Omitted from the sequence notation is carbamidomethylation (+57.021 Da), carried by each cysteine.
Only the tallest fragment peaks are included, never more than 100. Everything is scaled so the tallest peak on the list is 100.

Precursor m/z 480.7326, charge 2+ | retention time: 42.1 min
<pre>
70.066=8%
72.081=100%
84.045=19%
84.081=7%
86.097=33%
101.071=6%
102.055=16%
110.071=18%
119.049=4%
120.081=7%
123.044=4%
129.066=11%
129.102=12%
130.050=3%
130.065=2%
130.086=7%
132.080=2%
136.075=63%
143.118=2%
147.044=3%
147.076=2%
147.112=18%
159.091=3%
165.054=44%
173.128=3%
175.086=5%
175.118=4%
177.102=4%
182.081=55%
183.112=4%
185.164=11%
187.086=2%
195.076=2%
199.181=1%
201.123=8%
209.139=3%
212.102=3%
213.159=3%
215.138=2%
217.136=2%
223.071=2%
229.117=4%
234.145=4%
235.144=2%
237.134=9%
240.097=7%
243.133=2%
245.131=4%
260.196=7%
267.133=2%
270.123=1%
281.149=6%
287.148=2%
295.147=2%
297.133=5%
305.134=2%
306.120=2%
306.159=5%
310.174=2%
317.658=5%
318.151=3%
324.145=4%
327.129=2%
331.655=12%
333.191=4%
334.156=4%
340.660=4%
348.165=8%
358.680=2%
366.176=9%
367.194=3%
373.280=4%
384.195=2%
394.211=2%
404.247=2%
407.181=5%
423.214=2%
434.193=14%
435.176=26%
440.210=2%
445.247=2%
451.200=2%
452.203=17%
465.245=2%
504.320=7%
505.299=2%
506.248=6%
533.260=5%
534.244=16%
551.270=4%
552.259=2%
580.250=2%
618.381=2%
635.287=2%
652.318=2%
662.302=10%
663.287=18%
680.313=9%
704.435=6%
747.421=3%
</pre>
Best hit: QWHVEVY (firm)
Formula: C46H61N11O12 | Share of listed intensity explained: 59% | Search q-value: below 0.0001 | Neutral mass: 959.451 Da
Ions assigned:
72.081,V immonium
84.045,E-18 immonium
101.071,a1
102.055,E immonium
110.071,H immonium
136.075,Y immonium
159.091,W immonium
182.081,y1
201.123,int(VE-28)
209.139,int(HV-28)
229.117,int(VE)
237.134,int(HV)
267.133,b4-18^2+
281.149,y2
287.148,a2
297.133,b2-18
324.145,int(WH)
331.655,b5-18^2+
340.660,b5^2+
348.165,int(HVE-18)
366.176,int(HVE)
423.214,int(WHV)
434.193,b3-18
435.176,b3-17
452.203,b3
465.245,int(HVEV)
533.260,b4-18
534.244,b4-17
551.270,b4
552.259,int(WHVE)
652.318,a5
662.302,b5-18
663.287,b5-17
680.313,b5

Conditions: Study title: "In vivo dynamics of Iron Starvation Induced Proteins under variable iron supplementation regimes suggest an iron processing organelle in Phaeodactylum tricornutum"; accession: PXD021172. Sample organism: Phaeodactylum tricornutum. Experimental condition: material: cells. The protein sample was treated with trypsin for digestion. Spectrometer: Q Exactive Plus.